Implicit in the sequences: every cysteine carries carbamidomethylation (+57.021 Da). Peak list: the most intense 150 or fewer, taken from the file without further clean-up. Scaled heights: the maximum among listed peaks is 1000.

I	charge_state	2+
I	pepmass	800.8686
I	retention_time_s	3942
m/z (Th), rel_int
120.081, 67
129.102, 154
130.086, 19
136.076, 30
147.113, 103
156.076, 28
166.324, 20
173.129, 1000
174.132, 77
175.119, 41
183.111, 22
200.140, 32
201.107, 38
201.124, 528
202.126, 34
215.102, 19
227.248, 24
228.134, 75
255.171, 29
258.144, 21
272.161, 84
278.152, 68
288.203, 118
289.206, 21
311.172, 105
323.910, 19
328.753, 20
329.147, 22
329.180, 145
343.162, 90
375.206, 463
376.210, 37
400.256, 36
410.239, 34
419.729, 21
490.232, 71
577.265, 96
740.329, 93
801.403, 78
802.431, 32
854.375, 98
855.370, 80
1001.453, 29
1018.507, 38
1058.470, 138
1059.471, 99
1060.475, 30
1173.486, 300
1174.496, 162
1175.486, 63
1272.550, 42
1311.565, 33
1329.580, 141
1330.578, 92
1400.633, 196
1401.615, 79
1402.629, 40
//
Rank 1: TVAGVDGFNYSDPMK
Probability correct: 99%
PTMs: none
Molecular formula: C70H105N17O24S
Calculated monoisotopic mass: 1599.7239 Da
Matched intensity: 85%
Bond coverage: 13 of 14
Neutral mass: 1599.723 Da
Stretches of unproven order: T1-V2
Fragment assignments: 120.081 -> imm(F) | 129.102 -> y1-H2O | 130.086 -> y1-NH3 | 136.076 -> imm(Y) | 147.113 -> y1 | 173.129 -> a2 | 174.132 -> a2 13C | 183.111 -> b2-H2O | 201.124 -> b2 | 202.126 -> b2 13C | 215.102 -> int VD | 228.134 -> int VAG | 272.161 -> b3 | 278.152 -> y2 | 311.172 -> b4-H2O | 329.147 -> int GVDG | 329.180 -> b4 | 343.162 -> int AGVD | 375.206 -> y3 | 376.210 -> y3 13C | 410.239 -> b5-H2O | 490.232 -> y4 | 577.265 -> y5 | 740.329 -> y6 | 854.375 -> y7 | 1001.453 -> y8 | 1058.470 -> y9 | 1059.471 -> y9 13C | 1060.475 -> y9 13C2 | 1173.486 -> y10 | 1174.496 -> y10 13C | 1272.550 -> y11 | 1311.565 -> y12-H2O | 1329.580 -> y12 | 1330.578 -> y12 13C | 1400.633 -> y13

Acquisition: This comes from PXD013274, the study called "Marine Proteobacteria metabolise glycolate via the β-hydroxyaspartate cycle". Sample organism: Paracoccus denitrificans PD1222. Sample details: strain: PD1222; material: cells; time: mid-exponential phase; extract: SDS lysate, tryptic peptides (SP3). Digestion enzyme: trypsin. These spectra were measured on Q Exactive.